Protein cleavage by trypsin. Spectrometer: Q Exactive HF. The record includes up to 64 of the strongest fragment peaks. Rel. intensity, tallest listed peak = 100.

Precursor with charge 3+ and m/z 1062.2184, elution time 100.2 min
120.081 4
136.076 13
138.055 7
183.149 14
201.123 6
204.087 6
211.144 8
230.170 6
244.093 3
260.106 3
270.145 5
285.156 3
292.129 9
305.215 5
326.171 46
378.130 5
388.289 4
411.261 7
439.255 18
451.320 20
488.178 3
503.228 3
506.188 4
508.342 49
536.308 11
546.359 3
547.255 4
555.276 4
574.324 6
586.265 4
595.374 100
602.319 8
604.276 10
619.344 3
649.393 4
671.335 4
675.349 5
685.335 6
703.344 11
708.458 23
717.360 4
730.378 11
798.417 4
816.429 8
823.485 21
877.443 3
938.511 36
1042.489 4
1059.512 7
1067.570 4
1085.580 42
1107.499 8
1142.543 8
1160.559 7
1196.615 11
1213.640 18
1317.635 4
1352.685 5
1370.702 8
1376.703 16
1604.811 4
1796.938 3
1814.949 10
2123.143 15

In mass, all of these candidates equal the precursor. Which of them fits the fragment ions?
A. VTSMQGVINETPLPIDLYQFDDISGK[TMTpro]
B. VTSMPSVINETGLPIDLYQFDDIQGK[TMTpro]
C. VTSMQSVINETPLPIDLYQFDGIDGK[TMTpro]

Candidate A: VTSMQGVINETPLPIDLYQFDDISGK[TMTpro]. b and y ions that find a matching peak: 19 for A, 3 for B and 5 for C.

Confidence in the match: confident, 99%
Assigned peaks: 120.081: F immonium; 136.076: Y immonium; 183.149: int. PL-CO; 201.123: b2; 211.144: int. PL; 244.093: int. NE; 260.106: int. MQ; 270.145: b3-H2O; 285.156: int. QGV; 292.129: int. YQ; 305.215: whole tag; 326.171: int. PID; 378.130: int. FDD; 439.255: int. LPID; 451.320: y1; 506.188: int. QFDD; 508.342: y2; 536.308: int. PLPID; 547.255: b5; 586.265: b6-H2O; 595.374: y3; 602.319: int. PIDLY; 604.276: b6; 649.393: int. PLPIDL; 675.349: a7; 685.335: b7-H2O; 703.344: b7; 708.458: y4; 730.378: int. PIDLYQ; 798.417: b8-H2O; 816.429: b8; 823.485: y5; 938.511: y6; 1042.489: b10-NH3; 1059.512: b10; 1067.570: y7-H2O; 1085.580: y7; 1142.543: b11-H2O; 1160.559: b11; 1196.615: y8-NH3; 1213.640: y8; 1352.685: b13-H2O; 1370.702: b13; 1376.703: y9; 1604.811: y11; 1796.938: y13-H2O; 1814.949: y13